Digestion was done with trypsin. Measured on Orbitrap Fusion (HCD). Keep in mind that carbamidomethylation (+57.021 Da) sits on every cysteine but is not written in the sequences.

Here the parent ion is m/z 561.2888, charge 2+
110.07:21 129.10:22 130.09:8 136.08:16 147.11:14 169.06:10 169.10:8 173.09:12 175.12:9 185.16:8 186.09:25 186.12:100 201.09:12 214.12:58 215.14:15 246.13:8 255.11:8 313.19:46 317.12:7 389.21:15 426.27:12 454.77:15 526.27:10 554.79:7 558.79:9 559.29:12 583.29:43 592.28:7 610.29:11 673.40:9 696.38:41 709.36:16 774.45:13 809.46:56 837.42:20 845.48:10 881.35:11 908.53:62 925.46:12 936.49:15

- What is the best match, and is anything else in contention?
  GQVQVNTGYR (firm, 99%)

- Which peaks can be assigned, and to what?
  175.12: y1, 610.29: y5, 709.36: y6, 837.42: y7, 936.49: y8, 186.09: b2, 169.06: b2-NH3, 136.08: immonium Y
Probable co-eluting peptide: NVVLLGHGGAGK (2+, m/z 561.32): 147.11: y1, 214.12: b2, 313.19: b3, 389.21: y5, 426.27: b4, 526.27: y6, 583.29: y7, 696.38: y8, 809.46: y9, 908.53: y10